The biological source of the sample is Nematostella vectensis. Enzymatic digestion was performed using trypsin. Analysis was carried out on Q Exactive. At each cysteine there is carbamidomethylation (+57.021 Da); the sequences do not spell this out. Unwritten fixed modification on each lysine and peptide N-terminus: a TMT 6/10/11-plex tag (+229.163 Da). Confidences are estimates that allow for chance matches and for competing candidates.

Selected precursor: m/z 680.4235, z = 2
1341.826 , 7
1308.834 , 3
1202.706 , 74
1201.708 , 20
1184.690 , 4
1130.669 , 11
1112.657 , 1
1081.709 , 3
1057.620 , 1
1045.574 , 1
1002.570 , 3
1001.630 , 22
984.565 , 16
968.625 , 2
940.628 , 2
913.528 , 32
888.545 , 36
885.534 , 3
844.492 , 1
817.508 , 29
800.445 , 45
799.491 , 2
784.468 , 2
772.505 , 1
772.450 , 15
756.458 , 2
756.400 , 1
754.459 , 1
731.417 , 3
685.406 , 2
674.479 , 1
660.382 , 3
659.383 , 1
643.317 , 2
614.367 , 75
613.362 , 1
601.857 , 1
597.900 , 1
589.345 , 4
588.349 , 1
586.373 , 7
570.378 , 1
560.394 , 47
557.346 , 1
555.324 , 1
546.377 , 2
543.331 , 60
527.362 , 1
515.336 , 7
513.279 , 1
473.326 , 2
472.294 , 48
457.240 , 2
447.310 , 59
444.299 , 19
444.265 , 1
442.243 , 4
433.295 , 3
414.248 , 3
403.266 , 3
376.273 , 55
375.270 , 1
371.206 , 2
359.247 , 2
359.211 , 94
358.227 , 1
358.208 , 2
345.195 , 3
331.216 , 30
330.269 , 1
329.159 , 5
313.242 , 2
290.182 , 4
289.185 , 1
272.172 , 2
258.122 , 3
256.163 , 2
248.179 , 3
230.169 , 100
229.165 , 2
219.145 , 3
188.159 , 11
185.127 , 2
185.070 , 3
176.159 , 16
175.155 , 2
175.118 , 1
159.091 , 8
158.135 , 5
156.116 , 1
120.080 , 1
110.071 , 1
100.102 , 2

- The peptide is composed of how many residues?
  8 residues in total.

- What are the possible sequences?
  EIAAWLAK
Reliability: almost certain, 99%
Other contenders: none

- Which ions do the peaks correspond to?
  159.09 → imm(W)
185.13 → int(IA)
230.17 → cleaved tag
256.16 → int(IAA)
258.12 → int(AW)
329.16 → int(AAW)
331.22 → a1
359.21 → b1
359.25 → y1-NH3
371.21 → int(AWL)
376.27 → y1
442.24 → int(IAAW)
444.30 → a2
447.31 → y2
472.29 → b2
515.34 → a3
543.33 → b3
560.39 → y3
586.37 → a4
614.37 → b4
772.45 → a5
800.45 → b5
817.51 → y5
885.53 → a6
888.55 → y6
913.53 → b6
984.57 → b7
1001.63 → y7

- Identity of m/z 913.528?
  mz=913.528; ion=b6; description=the first 6 residues (EIAAWL), charge 1+